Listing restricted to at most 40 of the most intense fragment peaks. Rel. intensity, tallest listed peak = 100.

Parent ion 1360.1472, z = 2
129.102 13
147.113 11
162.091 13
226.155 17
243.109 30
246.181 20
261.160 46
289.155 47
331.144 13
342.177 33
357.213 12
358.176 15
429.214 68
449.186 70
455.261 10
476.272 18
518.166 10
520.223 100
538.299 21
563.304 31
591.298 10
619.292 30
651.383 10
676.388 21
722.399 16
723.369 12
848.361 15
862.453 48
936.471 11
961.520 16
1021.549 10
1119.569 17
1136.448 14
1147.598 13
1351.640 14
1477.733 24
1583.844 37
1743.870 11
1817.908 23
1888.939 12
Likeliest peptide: [Delta:H(2)C(2)]-VYC[Carbamidomethyl]AVNDQC[Carbamidomethyl]PKPNWVGELSTEVK 0.90
Theoretical neutral mass: 2718.2782 Da; Precursor mass error: +0.6 ppm; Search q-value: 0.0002; Neutral mass: 2718.280 Da; Order taken from the database: V1-Y2, N6-D7, P10-N13, G16-E17, T20-E21
Fragment assignments: b(4)+ 520.223, b(3)+ 449.186, y(8)+ 862.453, b(2)+ 289.155, a(2)+ 261.160, y(14)+ 1583.844, y(5)+ 563.304, b(5)+ 619.292, y(6)+ 676.388, y(2)+ 246.181, y(4)+ 476.272, int. PK 226.155, y(9)+ 961.520, int. PKPNWV 722.399, b(7)+ 848.361, b(9)+ 1136.448, precursor-NH3++ 1351.640, int. C[Carbamidomethyl]AV 331.144, y(1)-H2O+ 129.102, y(10)+ 1147.598, y(3)-H2O+ 357.213, y(1)+ 147.113, y(15)+ 1743.870, y(16)++ 936.471, a(5)+ 591.298, int. NDQC[Carbamidomethyl] 518.166

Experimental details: Organism: Prevotella intermedia ATCC 25611 = DSM 20706. The sample: strain: ATCC 25611. The sample was digested using trypsin. Instrument: Orbitrap Fusion Lumos.